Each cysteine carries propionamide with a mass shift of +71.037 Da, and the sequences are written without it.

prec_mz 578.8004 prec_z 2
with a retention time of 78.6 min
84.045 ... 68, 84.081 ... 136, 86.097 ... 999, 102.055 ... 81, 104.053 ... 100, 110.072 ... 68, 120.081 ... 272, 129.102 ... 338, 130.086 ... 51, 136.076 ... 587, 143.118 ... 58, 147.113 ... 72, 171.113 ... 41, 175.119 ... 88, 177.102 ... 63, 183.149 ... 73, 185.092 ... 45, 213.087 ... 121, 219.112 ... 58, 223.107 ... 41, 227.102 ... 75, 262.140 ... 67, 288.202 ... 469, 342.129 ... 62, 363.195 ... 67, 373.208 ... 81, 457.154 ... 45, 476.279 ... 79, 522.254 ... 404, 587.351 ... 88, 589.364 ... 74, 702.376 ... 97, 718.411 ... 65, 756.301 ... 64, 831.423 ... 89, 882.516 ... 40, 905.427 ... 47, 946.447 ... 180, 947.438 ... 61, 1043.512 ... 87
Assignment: IPDEDALDLR
Match probability: 90%
Precursor error: +7.8 ppm
Backbone bonds with an ion: 7 of 9
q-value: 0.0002
Source protein: Phosphoenolpyruvate carboxykinase, cytosolic [GTP] (PCK1, Q8HYZ4)
Protein's organism: Bos taurus
Precursor neutral mass: 1155.586 Da
Termini: one end was not made by the enzyme
Marked peaks:
84.045 ... 68 imm. E-H2O, 84.081 ... 136 ?, 86.097 ... 999 imm. L/I, 102.055 ... 81 imm. E, 104.053 ... 100 ?, 110.072 ... 68 ?, 120.081 ... 272 ?, 129.102 ... 338 ?, 130.086 ... 51 ?, 136.076 ... 587 ?, 143.118 ... 58 ?, 147.113 ... 72 ?, 171.113 ... 41 ?, 175.119 ... 88 y(1), 177.102 ... 63 ?, 183.149 ... 73 a(2), 185.092 ... 45 PD-CO internal, 213.087 ... 121 PD internal, 219.112 ... 58 ?, 223.107 ... 41 ?, 227.102 ... 75 ?, 262.140 ... 67 ?, 288.202 ... 469 y(2), 342.129 ... 62 PDE internal, 363.195 ... 67 ?, 373.208 ... 81 ?, 457.154 ... 45 PDED internal, 476.279 ... 79 ?, 522.254 ... 404 y(9)(2+), 587.351 ... 88 y(5), 589.364 ... 74 ?, 702.376 ... 97 y(6), 718.411 ... 65 ?, 756.301 ... 64 ?, 831.423 ... 89 y(7), 882.516 ... 40 ?, 905.427 ... 47 ?, 946.447 ... 180 y(8), 947.438 ... 61 ?, 1043.512 ... 87 ?

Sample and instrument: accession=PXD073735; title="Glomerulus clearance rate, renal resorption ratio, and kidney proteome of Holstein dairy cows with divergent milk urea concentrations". Sample origin: Bos taurus. Sample details: strain: German Holstein; material: kidney cortex and medulla; medium: total mixed ration, 15% crude protein. Protein cleavage by trypsin. The data come from Q Exactive HF.